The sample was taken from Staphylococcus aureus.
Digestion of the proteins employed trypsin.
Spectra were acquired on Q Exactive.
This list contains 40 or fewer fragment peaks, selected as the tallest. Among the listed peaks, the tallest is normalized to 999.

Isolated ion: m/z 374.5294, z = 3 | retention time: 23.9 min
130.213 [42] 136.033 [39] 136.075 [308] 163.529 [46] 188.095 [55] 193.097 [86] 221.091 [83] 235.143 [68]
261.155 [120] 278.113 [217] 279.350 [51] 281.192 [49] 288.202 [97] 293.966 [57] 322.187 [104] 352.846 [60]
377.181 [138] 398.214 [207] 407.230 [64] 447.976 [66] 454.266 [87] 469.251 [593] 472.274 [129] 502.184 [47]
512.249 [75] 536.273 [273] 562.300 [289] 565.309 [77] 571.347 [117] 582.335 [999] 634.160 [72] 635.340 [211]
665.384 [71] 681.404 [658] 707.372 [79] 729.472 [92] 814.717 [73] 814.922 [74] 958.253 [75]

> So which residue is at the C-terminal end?
Lysine, i.e. K.

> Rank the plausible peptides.
YGGYVLAHNK, probability 99%

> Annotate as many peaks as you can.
[(136.08, "Imm-Y"), (193.10, "a2"), (221.09, "b2"), (261.16, "y2"), (278.11, "b3"), (322.19, "internal LAH"), (377.18, "internal GGYV"), (398.21, "y3"), (469.25, "y4"), (565.31, "y5-NH3"), (582.34, "y5"), (681.40, "y6")]

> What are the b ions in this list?
b2 and b3.

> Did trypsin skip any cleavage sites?
There are none.

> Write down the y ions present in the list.
y2, y3, y4, y5 and y6.

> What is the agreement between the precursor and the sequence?
With a calculated m/z of 374.5295, the error comes to -0.2 ppm.